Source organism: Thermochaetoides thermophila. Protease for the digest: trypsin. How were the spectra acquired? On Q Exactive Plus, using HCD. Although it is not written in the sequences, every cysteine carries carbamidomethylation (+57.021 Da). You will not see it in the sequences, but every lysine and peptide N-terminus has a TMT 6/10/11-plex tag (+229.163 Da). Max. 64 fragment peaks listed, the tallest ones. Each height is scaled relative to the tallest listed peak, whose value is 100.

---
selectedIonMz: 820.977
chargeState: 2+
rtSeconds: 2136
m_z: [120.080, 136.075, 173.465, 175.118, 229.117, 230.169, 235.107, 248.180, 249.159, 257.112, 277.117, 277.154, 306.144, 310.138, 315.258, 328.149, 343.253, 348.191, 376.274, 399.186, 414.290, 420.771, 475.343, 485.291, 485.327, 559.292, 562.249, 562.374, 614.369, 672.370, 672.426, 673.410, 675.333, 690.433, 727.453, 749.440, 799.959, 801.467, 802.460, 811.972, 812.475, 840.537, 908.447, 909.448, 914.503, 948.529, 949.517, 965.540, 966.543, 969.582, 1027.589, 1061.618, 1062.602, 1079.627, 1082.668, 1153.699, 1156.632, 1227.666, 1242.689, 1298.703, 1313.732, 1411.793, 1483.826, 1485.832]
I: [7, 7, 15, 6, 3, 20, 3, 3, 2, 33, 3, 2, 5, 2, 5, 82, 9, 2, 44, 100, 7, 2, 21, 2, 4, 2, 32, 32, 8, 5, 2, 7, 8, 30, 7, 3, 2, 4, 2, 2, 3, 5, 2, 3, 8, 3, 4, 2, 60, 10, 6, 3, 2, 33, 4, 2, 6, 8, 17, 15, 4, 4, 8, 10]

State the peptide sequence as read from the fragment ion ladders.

A neutral mass of 1639.939 Da follows from the precursor at m/z 820.977 with charge 2+.

The y ladder begins at 19.018 (water plus a proton) and is read from the C-terminus:
y1 175.118: +156.100 = R
y? 559.292: +384.174 = residues not identified by this step
y? 914.503: +355.211 = residues not identified by this step
y? 1027.589: +113.086 = L/I
y? 1156.632: +129.043 = E
y? 1227.666: +71.034 = A
y? 1298.703: +71.037 = A
The gap from the last y ion to the whole peptide (MH+) is 342.24, which corresponds to L/I with the terminal +229.16

b ions: N-terminus first, starting mass one proton (1.007):
b1 343.253: +342.246 = L/I with the terminal +229.16
b2 414.290: +71.037 = A
b3 485.327: +71.037 = A
b4 614.369: +129.042 = E
b5 727.453: +113.084 = L/I
b6 840.537: +113.084 = L/I
b7 969.582: +129.045 = E
b8 1082.668: +113.086 = L/I
b9 1153.699: +71.031 = A

Between the cleavages of b 1153.699 and y 175.118, by the precursor mass: 313.14 = residues not identified by this step

Combined: LAAELLELA[gap 313.14]R. These steps give only the mass of each gap. Any L could be I.

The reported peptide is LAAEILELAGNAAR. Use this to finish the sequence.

313.14 Da is GNAA, whose residues add up to 313.139.
Whole peptide: calculated 1639.946 Da, measured 1639.939.

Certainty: 99%
Peak labels:
mz,ion
175.12,y1
230.17,whole tag
315.26,a1
343.25,b1
414.29,b2
485.33,b3
559.29,y6
614.37,b4
727.45,b5
811.97,p-H2O 2+
812.48,p-H2O 2+ isotope
840.54,b6
914.50,y9
969.58,b7
1027.59,y10
1082.67,b8
1153.70,b9
1156.63,y11
1227.67,y12
1298.70,y13